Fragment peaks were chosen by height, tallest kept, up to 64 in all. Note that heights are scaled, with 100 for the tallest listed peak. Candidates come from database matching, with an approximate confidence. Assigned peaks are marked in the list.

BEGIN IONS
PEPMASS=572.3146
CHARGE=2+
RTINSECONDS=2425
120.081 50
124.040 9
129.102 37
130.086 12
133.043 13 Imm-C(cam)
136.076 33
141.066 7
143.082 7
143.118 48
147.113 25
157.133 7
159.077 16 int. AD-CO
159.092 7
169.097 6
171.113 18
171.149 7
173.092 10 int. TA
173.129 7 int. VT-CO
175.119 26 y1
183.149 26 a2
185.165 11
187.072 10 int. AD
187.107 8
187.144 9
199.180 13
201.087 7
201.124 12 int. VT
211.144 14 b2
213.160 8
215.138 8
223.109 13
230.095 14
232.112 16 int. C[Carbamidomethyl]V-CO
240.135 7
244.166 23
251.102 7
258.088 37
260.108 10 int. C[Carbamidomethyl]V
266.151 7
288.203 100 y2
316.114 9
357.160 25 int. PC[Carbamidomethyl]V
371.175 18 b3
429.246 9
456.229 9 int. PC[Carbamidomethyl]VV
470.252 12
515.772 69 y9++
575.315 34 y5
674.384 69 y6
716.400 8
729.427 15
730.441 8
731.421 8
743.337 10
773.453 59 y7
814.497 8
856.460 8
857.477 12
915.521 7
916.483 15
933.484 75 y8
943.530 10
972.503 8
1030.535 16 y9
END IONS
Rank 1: LPC[Carbamidomethyl]VVTADLR [very high, 99%]
Chemical formula: C49H86N14O15S | Share of listed intensity explained: 52% | Neutral mass: 1142.615 Da

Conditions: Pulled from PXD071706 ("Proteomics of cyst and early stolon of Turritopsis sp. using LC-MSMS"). Recorded for this sample: organism: Turritopsis sp; material: cyst; treatment: mechanical injury. Digestion enzyme: trypsin. Run on LTQ Orbitrap, fragmented with HCD.